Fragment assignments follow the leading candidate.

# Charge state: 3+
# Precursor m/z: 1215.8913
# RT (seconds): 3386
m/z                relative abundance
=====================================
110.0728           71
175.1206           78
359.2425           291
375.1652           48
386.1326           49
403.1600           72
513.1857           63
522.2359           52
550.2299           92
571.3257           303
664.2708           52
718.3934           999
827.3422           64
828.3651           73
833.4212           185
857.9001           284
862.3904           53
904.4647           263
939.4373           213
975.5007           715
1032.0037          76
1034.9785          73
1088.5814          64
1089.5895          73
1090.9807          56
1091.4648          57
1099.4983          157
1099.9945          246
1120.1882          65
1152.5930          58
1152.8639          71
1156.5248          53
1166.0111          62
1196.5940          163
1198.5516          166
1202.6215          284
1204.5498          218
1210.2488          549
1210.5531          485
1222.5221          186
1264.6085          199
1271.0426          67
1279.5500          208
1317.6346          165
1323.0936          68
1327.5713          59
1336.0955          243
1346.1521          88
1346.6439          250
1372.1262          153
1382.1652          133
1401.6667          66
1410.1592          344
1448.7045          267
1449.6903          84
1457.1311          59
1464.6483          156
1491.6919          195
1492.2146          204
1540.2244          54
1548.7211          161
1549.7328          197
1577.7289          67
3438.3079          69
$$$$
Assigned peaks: 175.1206 = y1 +R, 359.2425 = y3 +LA, 571.3257 = y5 +PD, 718.3934 = y6 +F, 833.4212 = y7 +D, 904.4647 = y8 +A, 975.5007 = y9 +A, 1088.5814 = y10 +I, 1202.6215 = y11 +N, 1317.6346 = y12 +D, 1448.7045 = y13 +M, 1577.7289 = y14 +E, 857.9001 = y15(2+) +H, 939.4373 = y16(2+) +Y, 1264.6085 = y22(2+), 1346.1521 = y23(2+) +Y, 1410.1592 = y25(2+) +GA, 1491.6919 = y26(2+) +Y, 1548.7211 = y27(2+) +N, 403.1600 = b4, 550.2299 = b5 +F, 664.2708 = b6 +N, 827.3422 = b7 +Y, 828.3651 = b15(2+), 1034.9785 = b18(2+) +IYH, 1099.4983 = b19(2+) +E, 1222.5221 = b21(2+) +MD, 1279.5500 = b22(2+) +N, 1336.0955 = b23(2+) +I, 1464.6483 = b26(2+) +AAD, 1401.6667 = y25-17(2+), 1540.2244 = y27-17(2+), 386.1326 = b4-17, 1090.9807 = b19-17(2+), 1271.0426 = b22-17(2+), 1327.5713 = b23-17(2+), 375.1652 = a4, 522.2359 = a5, 110.0728 = imm. H, 1089.5895 = y10 13C, 1099.9945 = b19(2+) 13C, 1346.6439 = y23(2+) 13C
First choice: SSNNFNYGAYHSLEAIYHEMDNIAADFPDLAR
Estimated probability: 99%
Calculated monoisotopic mass: 3644.6267 Da; Error: +7.0 ppm; Bonds covered: 21 of 31; Protein: Carboxypeptidase A4 (CPA4, Q9UI42); Residues: 114-145; Organism: Homo sapiens; Neutral mass: 3644.652 Da; Stretches of unproven order: S1-N4, G8-A9, H11-A15, P28-D29, L30-A31

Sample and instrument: The sample was prepared from Homo sapiens. Enzyme: trypsin. Spectra were acquired by HCD fragmentation.